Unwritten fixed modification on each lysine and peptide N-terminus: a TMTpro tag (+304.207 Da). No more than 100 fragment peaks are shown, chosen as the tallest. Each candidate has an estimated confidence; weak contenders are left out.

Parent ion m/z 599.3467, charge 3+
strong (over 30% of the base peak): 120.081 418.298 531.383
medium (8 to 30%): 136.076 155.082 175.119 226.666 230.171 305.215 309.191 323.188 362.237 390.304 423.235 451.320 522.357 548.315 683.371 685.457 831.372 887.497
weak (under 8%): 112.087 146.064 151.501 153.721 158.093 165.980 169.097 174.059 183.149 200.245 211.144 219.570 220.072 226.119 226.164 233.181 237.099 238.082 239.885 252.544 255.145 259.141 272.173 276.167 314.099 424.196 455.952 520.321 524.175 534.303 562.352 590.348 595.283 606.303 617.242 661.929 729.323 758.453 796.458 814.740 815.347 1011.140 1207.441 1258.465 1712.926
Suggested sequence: GWPLELICEK
Confidence: 0.50
Lower-ranked matches: GWPLELLCEK (prob. 0.50)
These differ only by I and L, which have the same mass.
Fragment assignments for the leading candidate:
b2	548.315
y1	451.320
intact tag	305.215
b5	887.497
y3	683.371
b1	362.237
b4	758.453
a2	520.321
y2-H2O	562.352
y4	796.458
y1 2+	226.164

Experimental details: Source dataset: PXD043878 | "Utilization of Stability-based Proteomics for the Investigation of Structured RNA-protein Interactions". Biological source: Homo sapiens. Sample details: strain: LNCaP; material: nuclear lysate. The digest was prepared with trypsin. Instrument: Orbitrap Exploris 480, HCD.